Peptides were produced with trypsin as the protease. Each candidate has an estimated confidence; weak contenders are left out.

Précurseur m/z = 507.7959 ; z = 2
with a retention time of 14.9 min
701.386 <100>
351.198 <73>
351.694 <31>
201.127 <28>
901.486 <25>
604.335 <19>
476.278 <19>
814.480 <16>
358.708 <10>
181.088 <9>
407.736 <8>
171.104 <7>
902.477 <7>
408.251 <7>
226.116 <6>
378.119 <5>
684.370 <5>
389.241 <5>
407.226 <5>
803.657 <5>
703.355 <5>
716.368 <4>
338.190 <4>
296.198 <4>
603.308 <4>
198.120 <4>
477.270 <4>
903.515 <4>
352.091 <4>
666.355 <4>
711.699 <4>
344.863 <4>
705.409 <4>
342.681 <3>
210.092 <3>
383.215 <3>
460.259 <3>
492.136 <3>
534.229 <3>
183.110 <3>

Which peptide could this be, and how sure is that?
{"ISLPQSLTR": "high"}

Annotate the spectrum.
y3 389.24
y4 476.28
y5 604.34
y6 701.39
y6²⁺ 351.20
y7 814.48
y7²⁺ 407.74
y8 901.49
b2 201.13
y6-NH3 684.37
y6-NH3²⁺ 342.68
b2-H2O 183.11
b3-H2O 296.20
PQ-CO internal 198.12
PQ internal 226.12
y6²⁺ M+1 351.69
y8 M+1 902.48

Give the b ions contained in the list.
b2.

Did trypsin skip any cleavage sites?
The peptide contains none.

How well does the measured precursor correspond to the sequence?
The expected m/z is 507.8007, making the error -9.5 ppm.

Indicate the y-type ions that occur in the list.
y3, y4, y5, y6, y7 and y8.